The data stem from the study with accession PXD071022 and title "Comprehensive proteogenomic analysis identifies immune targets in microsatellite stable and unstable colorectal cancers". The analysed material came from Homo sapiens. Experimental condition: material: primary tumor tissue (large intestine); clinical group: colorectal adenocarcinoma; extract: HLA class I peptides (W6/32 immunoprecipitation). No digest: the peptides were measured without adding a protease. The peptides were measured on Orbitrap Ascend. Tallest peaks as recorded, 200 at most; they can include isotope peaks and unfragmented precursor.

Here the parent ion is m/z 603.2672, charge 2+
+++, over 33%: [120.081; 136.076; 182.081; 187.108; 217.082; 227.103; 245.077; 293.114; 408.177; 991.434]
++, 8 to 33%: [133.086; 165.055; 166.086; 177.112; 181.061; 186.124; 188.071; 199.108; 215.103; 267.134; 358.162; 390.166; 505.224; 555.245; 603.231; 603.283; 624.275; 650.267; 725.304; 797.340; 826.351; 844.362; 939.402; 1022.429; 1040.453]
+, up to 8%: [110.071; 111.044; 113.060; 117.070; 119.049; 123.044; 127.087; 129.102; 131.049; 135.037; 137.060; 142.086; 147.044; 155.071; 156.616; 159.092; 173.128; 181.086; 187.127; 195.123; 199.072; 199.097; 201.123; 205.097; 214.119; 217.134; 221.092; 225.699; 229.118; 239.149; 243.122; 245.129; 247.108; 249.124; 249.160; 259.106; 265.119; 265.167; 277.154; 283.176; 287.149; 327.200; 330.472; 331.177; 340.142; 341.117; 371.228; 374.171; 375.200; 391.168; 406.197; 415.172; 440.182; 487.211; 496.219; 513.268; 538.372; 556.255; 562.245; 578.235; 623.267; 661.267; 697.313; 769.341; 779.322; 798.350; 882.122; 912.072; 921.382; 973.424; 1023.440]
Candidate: DVFGYHGYTF
Est. probability: 99%
Other contenders: n/a
Modified residues: none | Theoretical neutral mass: 1204.5189 Da | Backbone bonds with an ion: 5 of 9 | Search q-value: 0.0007 | Protein: SUMO-activating enzyme subunit 1 (SAE1, Q9UBE0) | Position in protein: 157-166 | Order taken from the database: D1-V2, G4-Y5, H6-Y8
Fragment matches: 166.086: y1, 267.134: y2, 624.275: y5, 844.362: y7, 991.434: y8, 496.219: y8²⁺, 215.103: b2, 939.402: b8, 1040.453: b9, 249.124: y2-H2O, 826.351: y7-H2O, 973.424: y8-H2O, 921.382: b8-H2O, 1022.429: b9-H2O, 187.108: a2, 415.172: int(GYHG), 505.224: int(FGYH), 110.071: imm. H, 120.081: imm. F, 136.076: imm. Y, 1023.440: b9-H2O M+1
Apparently also in the isolation window: DELYEFPEY/2 at m/z 602.76, with 182.081: y1, 245.077: b2, 358.162: b3, 408.177: y3, 555.245: y4, 650.267: b5, 797.340: b6